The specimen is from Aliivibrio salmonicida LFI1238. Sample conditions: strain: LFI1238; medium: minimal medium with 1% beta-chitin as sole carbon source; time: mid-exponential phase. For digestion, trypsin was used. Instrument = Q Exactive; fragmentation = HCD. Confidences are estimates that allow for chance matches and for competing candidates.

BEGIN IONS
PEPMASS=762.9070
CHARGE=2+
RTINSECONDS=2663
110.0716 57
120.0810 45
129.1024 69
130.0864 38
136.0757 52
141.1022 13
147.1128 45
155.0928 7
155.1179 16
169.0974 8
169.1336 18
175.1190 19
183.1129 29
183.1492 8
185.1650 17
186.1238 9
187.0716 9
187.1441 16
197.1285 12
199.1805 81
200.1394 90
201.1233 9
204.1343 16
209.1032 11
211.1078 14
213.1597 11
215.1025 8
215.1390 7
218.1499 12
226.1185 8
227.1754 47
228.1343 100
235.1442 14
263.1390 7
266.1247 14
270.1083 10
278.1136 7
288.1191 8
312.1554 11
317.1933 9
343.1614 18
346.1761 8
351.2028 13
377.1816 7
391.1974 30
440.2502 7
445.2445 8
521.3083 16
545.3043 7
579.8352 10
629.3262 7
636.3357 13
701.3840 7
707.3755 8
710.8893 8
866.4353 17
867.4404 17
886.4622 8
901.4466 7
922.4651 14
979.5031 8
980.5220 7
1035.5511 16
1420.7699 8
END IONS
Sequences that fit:
1) LNYVLTNAN[+0.9840]GLFGK - almost certain
Mods: deamidation on N9; Monoisotopic mass: 1523.7984 Da; Precursor mass error: +0.7 ppm; Explained intensity: 55%; Bond coverage: 10 of 13; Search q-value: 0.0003; Species: Aliivibrio salmonicida; Stretches of unproven order: L1-N2, T6-N7, G10-L11
Fragment assignments:
ion	m/z
y1	147.1128
y2	204.1343
y3	351.2028
y5	521.3083
y6	636.3357
y7	707.3755
y9	922.4651
y10	1035.5511
b2	228.1343
b3	391.1974
y1-H2O	129.1024
y1-NH3	130.0864
y2-H2O	186.1238
b2-NH3	211.1078
a2	200.1394
VL-CO internal	185.1650
AN[+0.9840] internal	187.0716
LT-CO internal	187.1441
LT-H2O internal	197.1285
VL internal	213.1597
LT internal	215.1390
YV-CO internal	235.1442
YV internal	263.1390
NY internal	278.1136
NYV internal	377.1816
imm(F)	120.0810
imm(Y)	136.0757